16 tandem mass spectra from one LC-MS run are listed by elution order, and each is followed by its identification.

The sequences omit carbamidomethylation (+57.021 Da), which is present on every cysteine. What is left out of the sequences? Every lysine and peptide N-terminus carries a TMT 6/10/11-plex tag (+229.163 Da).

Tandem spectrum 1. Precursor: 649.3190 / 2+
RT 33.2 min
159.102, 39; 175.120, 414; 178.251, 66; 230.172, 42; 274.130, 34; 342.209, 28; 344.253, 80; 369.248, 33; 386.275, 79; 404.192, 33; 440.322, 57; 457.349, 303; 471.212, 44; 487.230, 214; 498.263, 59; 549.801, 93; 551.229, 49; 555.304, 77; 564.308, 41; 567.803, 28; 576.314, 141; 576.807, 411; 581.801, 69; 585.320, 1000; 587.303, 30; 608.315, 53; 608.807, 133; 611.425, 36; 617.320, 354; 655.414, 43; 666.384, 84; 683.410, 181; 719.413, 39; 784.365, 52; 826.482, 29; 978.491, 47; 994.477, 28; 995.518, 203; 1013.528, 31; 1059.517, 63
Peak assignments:
ion	m/z
y1 +R	175.12
y3 +ND	404.19
y4 +M(ox)	551.23
b1 +R	386.28
a2	457.35
tag ion	230.17
Possible identities:
* RVM(ox)DM(ox)NDR, probability 98%
PTMs: oxidation on M3 and oxidation on M5
Molecular formula: C47[13C]4H89N16[15N]O18S2
Mass error: +9.0 ppm
Explained intensity: 19%
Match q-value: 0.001
Protein's organism: Desulfitobacterium hafniense

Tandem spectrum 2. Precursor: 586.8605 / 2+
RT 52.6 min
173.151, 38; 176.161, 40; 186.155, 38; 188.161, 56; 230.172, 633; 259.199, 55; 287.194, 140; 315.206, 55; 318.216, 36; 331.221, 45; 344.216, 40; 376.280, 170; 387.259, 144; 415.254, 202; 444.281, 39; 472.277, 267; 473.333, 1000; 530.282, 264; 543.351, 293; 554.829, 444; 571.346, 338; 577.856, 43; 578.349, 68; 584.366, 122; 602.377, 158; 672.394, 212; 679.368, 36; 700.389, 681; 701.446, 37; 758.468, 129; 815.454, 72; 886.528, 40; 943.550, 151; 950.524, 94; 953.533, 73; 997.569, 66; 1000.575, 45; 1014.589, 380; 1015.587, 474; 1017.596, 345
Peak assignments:
ion	m/z
y1 +K	376.28
y2 +P	473.33
y3 +E	602.38
y4 +V	701.45
y5 +G	758.47
y6 +Q	886.53
b1 +G	287.19
b2 +Q	415.25
b3 +G	472.28
b4 +V	571.35
b5 +E	700.39
y3-H2O	584.37
a1	259.20
a2	387.26
a3	444.28
a4	543.35
a5	672.39
parent-H2O++	577.86
parent-NH3++	578.35
tag ion	230.17
Possible identities:
* GQGVEPK, probability 99%
PTMs: only the fixed ones
Molecular formula: C46[13C]8H91N11[15N]2O15
Mass error: +8.3 ppm
Explained intensity: 63%
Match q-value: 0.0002
Protein's organism: Desulfitobacterium hafniense

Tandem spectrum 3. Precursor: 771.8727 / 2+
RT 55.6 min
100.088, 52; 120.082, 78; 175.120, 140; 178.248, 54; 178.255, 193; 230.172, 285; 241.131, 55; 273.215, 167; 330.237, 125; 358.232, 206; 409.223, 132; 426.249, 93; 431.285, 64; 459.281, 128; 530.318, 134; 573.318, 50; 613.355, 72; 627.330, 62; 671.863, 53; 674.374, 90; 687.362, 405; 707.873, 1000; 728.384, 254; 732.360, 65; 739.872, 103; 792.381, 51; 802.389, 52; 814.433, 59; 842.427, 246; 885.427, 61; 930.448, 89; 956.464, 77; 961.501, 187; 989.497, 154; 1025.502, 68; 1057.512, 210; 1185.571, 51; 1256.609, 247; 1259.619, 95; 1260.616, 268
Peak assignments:
ion	m/z
y1 +R	175.12
b1 +Q	358.23
b2 +T	459.28
b3 +A	530.32
b5 +M(ox)D	792.38
y4-CH4SO	426.25
y5-CH4SO	573.32
y6-CH4SO	687.36
y7-CH4SO	802.39
b4-CH4SO	613.36
b5-CH4SO	728.38
b6-CH4SO	842.43
b7-CH4SO	989.50
a1	330.24
a2	431.29
parent-CH4SO++	739.87
imm. F	120.08
tag ion	230.17
Possible identities:
* QTAM(ox)DNFPAM(ox)R, probability 99%
PTMs: oxidation on M4 and oxidation on M10
Molecular formula: C61[13C]4H104N17[15N]O21S2
Mass error: +9.0 ppm
Explained intensity: 44%
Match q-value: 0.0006
Protein's organism: Desulfitobacterium hafniense

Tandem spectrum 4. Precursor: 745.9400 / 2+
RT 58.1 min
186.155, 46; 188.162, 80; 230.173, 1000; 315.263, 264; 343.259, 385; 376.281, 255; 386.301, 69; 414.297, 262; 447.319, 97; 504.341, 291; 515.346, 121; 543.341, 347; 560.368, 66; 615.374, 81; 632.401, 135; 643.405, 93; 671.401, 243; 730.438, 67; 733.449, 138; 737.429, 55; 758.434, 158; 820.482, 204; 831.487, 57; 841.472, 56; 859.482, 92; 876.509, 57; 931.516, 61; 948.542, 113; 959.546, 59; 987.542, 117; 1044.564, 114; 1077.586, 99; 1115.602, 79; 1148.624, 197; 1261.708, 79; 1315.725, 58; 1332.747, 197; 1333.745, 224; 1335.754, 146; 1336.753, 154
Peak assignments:
ion	m/z
y1 +K	376.28
y2 +A	447.32
y3 +G	504.34
y4 +Q	632.40
y5 +T	733.45
y6 +S	820.48
y7 +Q	948.54
y8 +E	1077.59
y9 +A	1148.62
b1 +L	343.26
b2 +A	414.30
b3 +E	543.34
b4 +Q	671.40
b5 +S	758.43
b6 +T	859.48
b7 +Q	987.54
b8 +G	1044.56
b9 +A	1115.60
y4-NH3	615.37
y7-NH3	931.52
b6-H2O	841.47
a1	315.26
a2	386.30
a3	515.35
a4	643.41
a5	730.44
a6	831.49
a7	959.55
parent-NH3++	737.43
tag ion	230.17
Possible identities:
* LAEQSTQGAK, probability 99%
PTMs: only the fixed ones
Molecular formula: C58[13C]8H113N15[15N]2O21
Mass error: +10.0 ppm
Explained intensity: 83%
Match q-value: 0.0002
Protein's organism: Desulfitobacterium hafniense

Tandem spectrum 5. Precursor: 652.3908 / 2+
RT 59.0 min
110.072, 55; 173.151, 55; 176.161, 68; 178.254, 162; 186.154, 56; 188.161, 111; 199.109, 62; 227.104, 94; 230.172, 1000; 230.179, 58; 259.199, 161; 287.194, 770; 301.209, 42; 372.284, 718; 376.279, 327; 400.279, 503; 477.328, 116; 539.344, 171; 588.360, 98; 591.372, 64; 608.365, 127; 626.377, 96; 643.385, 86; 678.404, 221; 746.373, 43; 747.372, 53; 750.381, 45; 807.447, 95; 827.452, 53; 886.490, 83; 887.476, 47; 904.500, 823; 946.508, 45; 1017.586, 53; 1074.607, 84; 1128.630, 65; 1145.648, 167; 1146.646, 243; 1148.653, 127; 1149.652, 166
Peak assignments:
ion	m/z
y1 +K	376.28
y2 +T	477.33
y3 +N	591.37
y4 +S	678.40
y5 +E	807.45
y6 +P	904.50
y7 +I	1017.59
b1 +G	287.19
b2 +I	400.28
b4 +PE	626.38
b6 +SN	827.45
y6-H2O	886.49
y6-NH3	887.48
b4-H2O	608.37
a1	259.20
a2	372.28
parent-H2O++	643.39
PE-CO internal	199.11
PE internal	227.10
tag ion	230.17
Possible identities:
* GIPESNTK, probability 99%
PTMs: only the fixed ones
Molecular formula: C51[13C]8H100N12[15N]2O18
Mass error: +9.3 ppm
Explained intensity: 74%
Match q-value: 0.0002
Protein's organism: Desulfitobacterium hafniense

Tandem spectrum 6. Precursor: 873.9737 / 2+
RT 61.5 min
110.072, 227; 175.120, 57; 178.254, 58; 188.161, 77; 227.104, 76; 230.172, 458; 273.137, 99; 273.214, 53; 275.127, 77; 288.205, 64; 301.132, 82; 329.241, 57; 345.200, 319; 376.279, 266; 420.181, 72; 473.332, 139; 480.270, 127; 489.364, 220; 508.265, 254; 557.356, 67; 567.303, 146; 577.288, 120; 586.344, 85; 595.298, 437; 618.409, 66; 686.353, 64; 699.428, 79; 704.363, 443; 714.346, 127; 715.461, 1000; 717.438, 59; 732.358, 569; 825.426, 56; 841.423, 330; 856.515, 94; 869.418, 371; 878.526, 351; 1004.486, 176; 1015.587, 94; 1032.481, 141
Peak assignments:
ion	m/z
y1 +K	376.28
y2 +L	489.36
y3 +E	618.41
y4 +P	715.46
y5 +Y	878.53
y6 +H	1015.59
b1 +D	345.20
b2 +Y	508.27
b3 +S	595.30
b4 +H	732.36
b5 +H	869.42
b6 +Y	1032.48
b3-H2O	577.29
b4-H2O	714.35
a2	480.27
a3	567.30
a4	704.36
a5	841.42
a6	1004.49
PE internal	227.10
HY-CO internal	273.14
HH internal	275.13
HY internal	301.13
imm. H	110.07
tag ion	230.17
Possible identities:
* DYSHHYPELK, probability 99%
PTMs: only the fixed ones
Molecular formula: C75[13C]8H121N17[15N]2O22
Mass error: +10.6 ppm
Explained intensity: 86%
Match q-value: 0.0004
Protein's organism: Desulfitobacterium hafniense

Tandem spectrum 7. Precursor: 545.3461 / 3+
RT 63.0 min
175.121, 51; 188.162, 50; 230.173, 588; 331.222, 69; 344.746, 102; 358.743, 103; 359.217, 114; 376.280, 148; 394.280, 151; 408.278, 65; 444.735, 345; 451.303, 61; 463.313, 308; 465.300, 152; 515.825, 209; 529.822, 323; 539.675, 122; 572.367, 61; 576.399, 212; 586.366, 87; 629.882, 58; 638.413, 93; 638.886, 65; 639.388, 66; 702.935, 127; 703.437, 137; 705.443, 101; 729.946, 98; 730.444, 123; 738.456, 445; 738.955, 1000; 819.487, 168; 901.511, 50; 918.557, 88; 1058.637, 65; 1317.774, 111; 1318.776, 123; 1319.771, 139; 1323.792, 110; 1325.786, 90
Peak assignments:
ion	m/z
y1 +K	376.28
y2 +S	463.31
y3 +L	576.40
y4 +E	705.44
y5 +N	819.49
y6 +V	918.56
y7++ +K	638.41
b1 +E	359.22
b2++ +K	358.74
b3++ +V	408.28
b4++ +N	465.30
b5 +E	1058.64
b5++	529.82
b6++ +L	586.37
b7++ +S	629.88
a1	331.22
parent-NH3+++	539.68
tag ion	230.17
Possible identities:
* EKVNELSK, probability 99%
PTMs: only the fixed ones
Molecular formula: C64[13C]12H131N14[15N]3O21
Mass error: +8.9 ppm
Explained intensity: 44%
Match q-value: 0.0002
Protein's organism: Bos taurus

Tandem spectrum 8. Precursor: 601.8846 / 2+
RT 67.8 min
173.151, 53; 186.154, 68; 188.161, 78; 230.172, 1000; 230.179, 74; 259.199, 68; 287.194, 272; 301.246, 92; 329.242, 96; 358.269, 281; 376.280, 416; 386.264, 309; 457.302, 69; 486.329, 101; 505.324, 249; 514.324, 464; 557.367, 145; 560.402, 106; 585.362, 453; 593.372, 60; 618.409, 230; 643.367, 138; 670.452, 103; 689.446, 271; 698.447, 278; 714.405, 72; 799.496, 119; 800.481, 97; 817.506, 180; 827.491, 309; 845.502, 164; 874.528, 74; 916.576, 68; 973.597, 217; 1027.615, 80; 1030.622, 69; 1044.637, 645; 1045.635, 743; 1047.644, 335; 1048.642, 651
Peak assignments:
ion	m/z
y1 +K	376.28
y2 +E	505.32
y3 +L	618.41
y4 +A	689.45
y5 +Q	817.51
y6 +V	916.58
b1 +G	287.19
b2 +V	386.26
b3 +Q	514.32
b4 +A	585.36
b5 +L	698.45
b6 +E	827.49
y5-H2O	799.50
y5-NH3	800.48
a1	259.20
a2	358.27
a3	486.33
a4	557.37
a5	670.45
parent-NH3++	593.37
tag ion	230.17
Possible identities:
* GVQALEK, probability 99%
PTMs: only the fixed ones
Molecular formula: C48[13C]8H97N11[15N]2O15
Mass error: +9.2 ppm
Explained intensity: 59%
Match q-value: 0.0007
Protein's organism: Desulfitobacterium hafniense

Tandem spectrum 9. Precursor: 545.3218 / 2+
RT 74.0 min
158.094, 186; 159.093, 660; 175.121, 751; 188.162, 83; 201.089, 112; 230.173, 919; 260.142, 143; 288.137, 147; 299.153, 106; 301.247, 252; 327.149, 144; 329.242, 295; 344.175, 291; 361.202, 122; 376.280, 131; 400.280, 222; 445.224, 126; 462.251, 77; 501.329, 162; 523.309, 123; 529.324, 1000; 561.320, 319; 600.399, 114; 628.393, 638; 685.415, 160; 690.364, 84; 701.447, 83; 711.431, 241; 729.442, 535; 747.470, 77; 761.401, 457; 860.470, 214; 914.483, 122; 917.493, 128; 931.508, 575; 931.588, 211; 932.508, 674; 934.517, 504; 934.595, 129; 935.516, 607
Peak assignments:
ion	m/z
y1 +R	175.12
y2 +W	361.20
y3 +T	462.25
y4 +V	561.32
y5 +E	690.36
y6 +A	761.40
b1 +V	329.24
b2 +A	400.28
b3 +E	529.32
b4 +V	628.39
b5 +T	729.44
y1-NH3	158.09
y2-NH3	344.18
y3-NH3	445.22
b5-H2O	711.43
a1	301.25
a3	501.33
a4	600.40
a5	701.45
AE internal	201.09
TW-CO internal	260.14
TW internal	288.14
imm. W	159.09
tag ion	230.17
Possible identities:
* VAEVTWR, probability 99%
PTMs: only the fixed ones
Molecular formula: C47[13C]4H81N12[15N]O13
Mass error: +10.0 ppm
Explained intensity: 67%
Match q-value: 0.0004
Protein's organism: Desulfitobacterium hafniense

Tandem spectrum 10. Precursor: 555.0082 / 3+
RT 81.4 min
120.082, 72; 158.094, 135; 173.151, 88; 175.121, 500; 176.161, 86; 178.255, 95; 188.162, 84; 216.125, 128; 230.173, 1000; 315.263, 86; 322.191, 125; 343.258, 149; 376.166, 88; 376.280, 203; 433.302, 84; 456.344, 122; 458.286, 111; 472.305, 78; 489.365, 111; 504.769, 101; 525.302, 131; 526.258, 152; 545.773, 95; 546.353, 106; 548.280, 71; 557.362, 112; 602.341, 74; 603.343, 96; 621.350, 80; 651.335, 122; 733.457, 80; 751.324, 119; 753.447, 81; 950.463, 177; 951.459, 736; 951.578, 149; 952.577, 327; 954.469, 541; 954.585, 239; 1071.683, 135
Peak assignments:
ion	m/z
y1 +R	175.12
y2 +F	322.19
b4++	472.31
b6++ +LG	557.36
y1-NH3	158.09
imm. F	120.08
tag ion	230.17
Possible identities:
* KIENLGVEFR, probability 90%
PTMs: only the fixed ones
Molecular formula: C70[13C]8H129N17[15N]2O20
Mass error: +9.5 ppm
Explained intensity: 29%
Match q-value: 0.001
Protein's organism: Desulfitobacterium hafniense

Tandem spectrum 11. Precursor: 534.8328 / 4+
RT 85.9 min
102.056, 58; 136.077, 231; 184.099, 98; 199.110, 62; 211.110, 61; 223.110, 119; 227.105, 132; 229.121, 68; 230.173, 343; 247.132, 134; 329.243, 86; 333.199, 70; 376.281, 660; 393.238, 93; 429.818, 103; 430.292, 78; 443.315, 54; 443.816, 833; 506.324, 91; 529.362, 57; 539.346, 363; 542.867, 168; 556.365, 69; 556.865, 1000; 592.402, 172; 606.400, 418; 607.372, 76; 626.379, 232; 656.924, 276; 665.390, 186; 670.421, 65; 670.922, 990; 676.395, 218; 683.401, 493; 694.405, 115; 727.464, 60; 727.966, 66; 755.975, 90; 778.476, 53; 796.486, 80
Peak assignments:
ion	m/z
y1 +K	376.28
y2 +Y	539.35
y3 +S	626.38
y4 +G	683.40
y5 +L	796.49
b1 +V	329.24
b2 +T	430.29
b3 +V	529.36
b4++ +K	443.82
b6++ +PE	556.87
b7++ +V	606.40
b8++ +E	670.92
b9++ +L	727.46
b10++ +G	755.98
y4-H2O	665.39
y4-H2O++	333.20
y5-H2O	778.48
PE-CO internal	199.11
EV-H2O internal	211.11
PE internal	227.11
EV internal	229.12
imm. E	102.06
imm. Y	136.08
tag ion	230.17
b9++ M+1	727.97
Possible identities:
* VTVKPEVELGSYK, probability 99%
PTMs: only the fixed ones
Molecular formula: C90[13C]12H169N18[15N]3O27
Mass error: +9.8 ppm
Explained intensity: 79%
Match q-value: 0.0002
Protein's organism: Desulfitobacterium hafniense

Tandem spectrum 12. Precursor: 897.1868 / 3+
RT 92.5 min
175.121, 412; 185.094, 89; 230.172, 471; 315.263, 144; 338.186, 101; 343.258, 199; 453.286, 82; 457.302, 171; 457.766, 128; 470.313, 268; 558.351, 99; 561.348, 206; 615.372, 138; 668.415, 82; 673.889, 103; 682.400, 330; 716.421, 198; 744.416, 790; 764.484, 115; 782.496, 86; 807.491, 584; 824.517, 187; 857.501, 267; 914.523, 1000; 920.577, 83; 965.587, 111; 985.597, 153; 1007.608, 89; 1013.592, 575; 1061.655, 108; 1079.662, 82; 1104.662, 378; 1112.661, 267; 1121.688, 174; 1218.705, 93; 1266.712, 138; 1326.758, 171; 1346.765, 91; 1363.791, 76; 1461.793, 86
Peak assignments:
ion	m/z
y1 +R	175.12
y4 +PVV	470.31
y7 +PTR	824.52
y10 +PSI	1121.69
y10++	561.35
y12 +QN	1363.79
y12++	682.40
b1 +L	343.26
b2 +N	457.30
b3 +T	558.35
b4 +G	615.37
b5 +E	744.42
b6 +I	857.50
b7 +G	914.52
b8 +V	1013.59
b9 +V	1112.66
b11 +VD	1326.76
y4-NH3	453.29
y7-NH3	807.49
y8-NH3	920.58
y9-NH3	1007.61
y10-NH3	1104.66
y11-NH3	1218.71
y12-NH3	1346.77
y12-NH3++	673.89
y13-NH3	1461.79
a1	315.26
a5	716.42
a8	985.60
PS internal	185.09
tag ion	230.17
Possible identities:
* LNTGEIGVVVDQNPSIPTRPVVR, probability 99%
PTMs: only the fixed ones
Molecular formula: C115[13C]4H202N33[15N]O36
Mass error: +9.7 ppm
Explained intensity: 89%
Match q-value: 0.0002
Protein's organism: Desulfitobacterium hafniense

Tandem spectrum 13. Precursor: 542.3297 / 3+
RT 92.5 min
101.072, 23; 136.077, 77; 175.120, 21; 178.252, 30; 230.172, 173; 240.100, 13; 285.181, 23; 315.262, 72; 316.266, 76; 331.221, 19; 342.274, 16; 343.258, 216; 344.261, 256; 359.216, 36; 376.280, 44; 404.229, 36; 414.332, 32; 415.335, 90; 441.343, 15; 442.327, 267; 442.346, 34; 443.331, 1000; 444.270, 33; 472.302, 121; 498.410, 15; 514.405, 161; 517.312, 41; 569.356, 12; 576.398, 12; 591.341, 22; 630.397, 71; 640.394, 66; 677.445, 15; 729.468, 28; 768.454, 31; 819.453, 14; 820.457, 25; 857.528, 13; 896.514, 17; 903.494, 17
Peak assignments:
ion	m/z
y1 +R	175.12
y4 +ATG	404.23
y5 +L	517.31
y6 +L	630.40
y7 +V	729.47
y8 +Q	857.53
b1 +E	359.22
b2 +L	472.30
b3 +P	569.36
b4 +A	640.39
b5 +Q	768.45
b6 +Q	896.51
a1	331.22
imm. Q	101.07
tag ion	230.17
Possible identities:
* ELPAQQVLLATGR, probability 99%
PTMs: only the fixed ones
Molecular formula: C69[13C]4H126N19[15N]O21
Mass error: +9.9 ppm
Explained intensity: 22%
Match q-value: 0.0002
Protein's organism: Desulfitobacterium hafniense

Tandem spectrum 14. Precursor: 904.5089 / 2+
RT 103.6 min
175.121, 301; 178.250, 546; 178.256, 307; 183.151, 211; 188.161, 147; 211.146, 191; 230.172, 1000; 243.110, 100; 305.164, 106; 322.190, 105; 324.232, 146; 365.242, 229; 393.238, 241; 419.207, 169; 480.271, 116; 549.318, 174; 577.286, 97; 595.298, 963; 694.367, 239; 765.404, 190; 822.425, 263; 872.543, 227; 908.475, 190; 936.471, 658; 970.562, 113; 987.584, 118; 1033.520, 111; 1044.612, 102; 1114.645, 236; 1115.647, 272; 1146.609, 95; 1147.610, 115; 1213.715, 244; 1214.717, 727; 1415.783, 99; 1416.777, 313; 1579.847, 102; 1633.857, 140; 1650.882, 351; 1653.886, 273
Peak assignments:
ion	m/z
y1 +R	175.12
y2 +F	322.19
y4 +LN	549.32
y7 +PII	872.54
y10 +AGN	1114.65
y11 +V	1213.72
y13 +SD	1415.78
b1 +Y	393.24
b2 +S	480.27
b3 +D	595.30
b4 +V	694.37
b5 +A	765.40
b6 +G	822.43
b7 +N	936.47
b8 +P	1033.52
b9 +I	1146.61
y2-NH3	305.16
y3-NH3	419.21
b3-H2O	577.29
a1	365.24
a7	908.48
PI-CO internal	183.15
PI internal	211.15
AGN internal	243.11
PII internal	324.23
tag ion	230.17
y10 M+1	1115.65
b9 M+1	1147.61
Possible identities:
* YSDVAGNPIILNFR, probability 99%
PTMs: only the fixed ones
Molecular formula: C80[13C]4H131N20[15N]O23
Mass error: +11.1 ppm
Explained intensity: 69%
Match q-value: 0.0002
Protein's organism: Desulfitobacterium hafniense

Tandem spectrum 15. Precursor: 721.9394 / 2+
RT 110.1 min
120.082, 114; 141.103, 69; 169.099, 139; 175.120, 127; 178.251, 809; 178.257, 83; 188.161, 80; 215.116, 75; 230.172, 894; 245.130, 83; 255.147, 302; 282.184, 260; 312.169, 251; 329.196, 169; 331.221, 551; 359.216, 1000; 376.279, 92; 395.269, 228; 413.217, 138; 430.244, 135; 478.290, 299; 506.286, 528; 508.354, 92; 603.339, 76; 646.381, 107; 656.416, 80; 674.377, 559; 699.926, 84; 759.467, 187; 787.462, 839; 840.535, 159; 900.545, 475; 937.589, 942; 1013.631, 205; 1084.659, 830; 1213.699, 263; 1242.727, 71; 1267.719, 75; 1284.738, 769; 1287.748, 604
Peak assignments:
ion	m/z
y1 +R	175.12
y3 +GP	329.20
y4 +T	430.24
y6 +LL	656.42
y8 +AL	840.54
y9 +P	937.59
y10 +F	1084.66
b1 +E	359.22
b2 +F	506.29
b3 +P	603.34
b4 +A	674.38
b5 +L	787.46
b6 +L	900.55
b7 +L	1013.63
y2-NH3	255.15
y3-NH3	312.17
y4-NH3	413.22
a1	331.22
a2	478.29
a4	646.38
a5	759.47
PA-CO internal	141.10
PA internal	169.10
FP internal	245.13
PAL internal	282.18
PALL internal	395.27
PALLL internal	508.35
imm. F	120.08
tag ion	230.17
Possible identities:
* EFPALLLTGPR, probability 99%
PTMs: only the fixed ones
Molecular formula: C65[13C]4H112N15[15N]O17
Mass error: +10.2 ppm
Explained intensity: 77%
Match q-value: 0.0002
Protein's organism: Desulfitobacterium hafniense

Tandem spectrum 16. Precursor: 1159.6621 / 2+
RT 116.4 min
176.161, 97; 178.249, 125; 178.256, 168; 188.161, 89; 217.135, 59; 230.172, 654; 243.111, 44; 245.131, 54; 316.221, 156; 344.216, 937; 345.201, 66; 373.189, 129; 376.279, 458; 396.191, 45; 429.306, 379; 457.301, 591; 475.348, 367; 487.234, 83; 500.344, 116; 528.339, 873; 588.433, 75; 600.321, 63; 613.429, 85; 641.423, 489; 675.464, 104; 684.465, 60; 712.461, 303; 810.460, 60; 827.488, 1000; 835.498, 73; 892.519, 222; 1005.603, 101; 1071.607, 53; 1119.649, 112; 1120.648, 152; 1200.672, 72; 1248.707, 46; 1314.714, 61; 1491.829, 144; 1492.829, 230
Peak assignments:
ion	m/z
y1 +K	376.28
y2 +V	475.35
y3 +I	588.43
y4 +S	675.46
y5 +C	835.50
y6 +G	892.52
y7 +L	1005.60
y8 +N	1119.65
y11 +PFQ	1491.83
b1 +N	344.22
b2 +I	457.30
b3 +A	528.34
b4 +L	641.42
b5 +A	712.46
b6 +D	827.49
b8 +PF	1071.61
b6-NH3	810.46
a1	316.22
a2	429.31
a3	500.34
a4	613.43
a5	684.47
PF-CO internal	217.14
QN internal	243.11
PF internal	245.13
PFQ internal	373.19
PFQN internal	487.23
PFQNL internal	600.32
tag ion	230.17
y8 M+1	1120.65
y11 M+1	1492.83
Possible identities:
* NIALADPFQNLGCSIVK, probability 99%
PTMs: only the fixed ones
Molecular formula: C98[13C]8H174N24[15N]2O29S
Mass error: +9.8 ppm
Explained intensity: 91%
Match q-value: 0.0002
Protein's organism: Desulfitobacterium hafniense

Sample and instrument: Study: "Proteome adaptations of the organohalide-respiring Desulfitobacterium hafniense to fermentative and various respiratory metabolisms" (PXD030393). Organism(s): Desulfitobacterium hafniense DCB-2. Conditions of this sample: strain: DCB-2; material: cells; extract: OFF-Gel peptide fraction; fraction: 07. For digestion, trypsin was used. The fragmentation method was HCD, and the measurements were made on Orbitrap Fusion Lumos.